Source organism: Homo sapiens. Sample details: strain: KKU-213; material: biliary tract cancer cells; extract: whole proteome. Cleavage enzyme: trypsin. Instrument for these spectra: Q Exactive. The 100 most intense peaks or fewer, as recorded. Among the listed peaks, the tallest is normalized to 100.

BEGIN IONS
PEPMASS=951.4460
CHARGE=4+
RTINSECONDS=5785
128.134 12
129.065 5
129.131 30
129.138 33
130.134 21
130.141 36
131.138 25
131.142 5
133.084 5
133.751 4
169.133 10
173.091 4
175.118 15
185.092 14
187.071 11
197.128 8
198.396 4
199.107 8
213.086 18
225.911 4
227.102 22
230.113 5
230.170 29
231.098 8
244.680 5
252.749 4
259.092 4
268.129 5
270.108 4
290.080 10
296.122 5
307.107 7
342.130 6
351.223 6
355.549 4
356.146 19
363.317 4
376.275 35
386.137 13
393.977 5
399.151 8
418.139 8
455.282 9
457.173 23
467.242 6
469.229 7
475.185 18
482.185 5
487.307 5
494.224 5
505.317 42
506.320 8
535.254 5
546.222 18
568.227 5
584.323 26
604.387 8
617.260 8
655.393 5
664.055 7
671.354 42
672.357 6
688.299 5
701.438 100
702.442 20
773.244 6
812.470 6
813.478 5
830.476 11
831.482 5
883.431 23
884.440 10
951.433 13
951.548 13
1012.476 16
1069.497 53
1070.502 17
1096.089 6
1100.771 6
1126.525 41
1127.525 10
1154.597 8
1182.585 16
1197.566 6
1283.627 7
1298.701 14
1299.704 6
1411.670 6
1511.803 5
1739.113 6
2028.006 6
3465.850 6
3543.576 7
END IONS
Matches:
- (+229.16)-GPAESPDEGITTTEGEGEC(+57.02)EQTPEELEPVEK(+229.16), 0.90
Formula: C153[13C]8H254N36[15N]2O65S
Theoretical neutral mass: 3801.7668 Da
Precursor mass error: -3.1 ppm
Explained intensity: 71%
Bonds covered: 14 of 30
Source protein: Microtubule-associated protein 1B (MAP1B, P46821)
Neutral mass: 3801.755 Da
Explained peaks: 701.438 is y4; 1069.497 is b9; 505.317 is y2; 671.354 is b5; 130.141 is reporter ion; 376.275 is y1; 129.138 is reporter ion; 129.131 is reporter ion; 230.170 is tag ion; 584.323 is b4; 131.138 is reporter ion; 883.431 is b7; 227.102 is int PE; 130.134 is reporter ion; 702.442 is y4 iso1; 356.146 is int PEE; 213.086 is int PD; 1070.502 is b9 iso1; 1182.585 is b10; 1012.476 is b8; 1298.701 is y9; 185.092 is int SP; 128.134 is reporter ion; 830.476 is y5; 187.071 is int EG; 290.080 is int EC(+57.02); 884.440 is b7 iso1; 169.133 is int PV-CO; 455.282 is b3; 231.098 is int TE; 199.107 is int TP; 506.320 is y2 iso1; 399.151 is int PDEG; 418.139 is int C(+57.02)EQ; 604.387 is y3; 197.128 is int PV; 1283.627 is b11; 469.229 is int PEEL; 342.130 is int PDE; 812.470 is y5-H2O; 351.223 is y4^2; 672.357 is b5 iso1; 1299.704 is y9 iso1; 131.142 is reporter ion; 813.478 is y5-H2O iso1; 831.482 is y5 iso1; 230.113 is int QT; 487.307 is y2-H2O; 259.092 is int EE